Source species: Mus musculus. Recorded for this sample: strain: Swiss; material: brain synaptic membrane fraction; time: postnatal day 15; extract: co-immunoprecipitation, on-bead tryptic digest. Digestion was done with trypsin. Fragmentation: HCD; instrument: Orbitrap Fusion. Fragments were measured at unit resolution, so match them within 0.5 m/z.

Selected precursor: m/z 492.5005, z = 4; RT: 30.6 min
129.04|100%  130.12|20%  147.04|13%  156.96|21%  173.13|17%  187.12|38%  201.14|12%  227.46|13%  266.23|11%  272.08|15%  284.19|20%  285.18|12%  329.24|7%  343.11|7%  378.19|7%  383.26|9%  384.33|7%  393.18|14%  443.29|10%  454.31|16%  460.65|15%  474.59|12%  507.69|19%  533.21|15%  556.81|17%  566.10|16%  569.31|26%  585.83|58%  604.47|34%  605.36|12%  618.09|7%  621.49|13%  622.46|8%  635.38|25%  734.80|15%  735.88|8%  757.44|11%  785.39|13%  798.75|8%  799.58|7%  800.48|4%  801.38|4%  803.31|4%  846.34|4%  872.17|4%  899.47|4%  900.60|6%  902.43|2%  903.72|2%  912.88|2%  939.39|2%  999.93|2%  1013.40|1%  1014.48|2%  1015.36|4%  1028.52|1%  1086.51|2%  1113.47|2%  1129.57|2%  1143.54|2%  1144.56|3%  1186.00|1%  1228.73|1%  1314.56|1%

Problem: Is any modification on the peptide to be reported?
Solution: No reportable modification.

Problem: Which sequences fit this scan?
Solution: GVDVKDGLRDDVEDAVHK
Reliability: secure

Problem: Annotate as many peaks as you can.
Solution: 147.04 y1, 284.19 y2, 383.26 y3, 454.31 y4, 569.31 y5, 734.80 y13^2, 798.75 y14^2, 533.21 y14^3, 566.10 y15^3, 604.47 y16^3, 156.96 b2, 272.08 b3, 393.18 b8^2, 585.83 b11^2, 635.38 b12^2, 757.44 b14^2, 266.23 y2-H2O, 129.04 a2 or y1-H2O

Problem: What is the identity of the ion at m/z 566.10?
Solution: The peak at m/z 566.10 belongs to y15^3, i.e. the last 15 residues (VKDGLRDDVEDAVHK), charge 3+.

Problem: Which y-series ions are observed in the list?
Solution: y1, y2, y3, y4, y5, y13, y14, y15 and y16.

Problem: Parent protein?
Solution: OTU domain-containing protein 3 (Otud3, B1AZ99), residues 220 to 237.